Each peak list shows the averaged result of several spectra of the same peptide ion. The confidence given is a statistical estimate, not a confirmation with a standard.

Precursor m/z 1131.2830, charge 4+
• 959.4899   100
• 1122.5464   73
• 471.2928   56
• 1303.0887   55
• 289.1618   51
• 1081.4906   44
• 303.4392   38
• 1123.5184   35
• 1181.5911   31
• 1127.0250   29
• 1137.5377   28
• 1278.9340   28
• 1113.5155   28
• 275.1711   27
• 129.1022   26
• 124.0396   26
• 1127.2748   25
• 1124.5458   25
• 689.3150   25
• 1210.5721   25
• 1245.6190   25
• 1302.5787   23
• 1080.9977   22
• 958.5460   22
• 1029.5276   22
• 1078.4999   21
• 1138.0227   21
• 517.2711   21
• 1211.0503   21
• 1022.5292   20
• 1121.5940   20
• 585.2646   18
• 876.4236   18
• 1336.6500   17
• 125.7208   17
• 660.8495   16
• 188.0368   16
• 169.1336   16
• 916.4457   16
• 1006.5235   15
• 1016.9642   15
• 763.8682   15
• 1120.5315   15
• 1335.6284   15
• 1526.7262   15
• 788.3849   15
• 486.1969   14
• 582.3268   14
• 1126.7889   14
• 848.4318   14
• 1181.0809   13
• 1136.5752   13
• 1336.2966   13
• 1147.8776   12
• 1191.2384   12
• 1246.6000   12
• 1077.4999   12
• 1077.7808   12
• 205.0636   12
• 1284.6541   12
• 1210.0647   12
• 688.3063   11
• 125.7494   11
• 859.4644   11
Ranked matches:
1. SQGN(+0.98)MAVTYKPLSDSEWHELGASDPGLASGDYKLQVGDLDNR | probable
Modified residues: deamidation on N4 | Formula: C194H297N53O70S | Matched intensity: 39% | Order not fixed by the main ion series: S1-Q2, G3-K10, P11-W17, G21-D24, P25-D31, Y32-K33, V36-D38, L39-D40, N41-R42
Fragment matches:
  289.16 y2
  517.27 y4
  660.85 y11^2
  788.38 y7
  876.42 y25^3
  916.45 y8
  959.49 y18^2
  1016.96 b18^2
  1029.53 y9
  1077.50 y40^4
  1081.49 b10
  1124.55 y22^2
  1126.79 prec-H2O^4
  1127.03 prec-NH3^4
  1127.27 prec-NH3^4 isotope
  1138.02 b20^2
  1147.88 y32^3
  1181.08 y23^2
  1181.59 y23^2 isotope
  1245.62 y24^2
  1303.09 b24^2

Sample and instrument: Material from Escherichia coli was analysed. Fragmentation technique: HCD.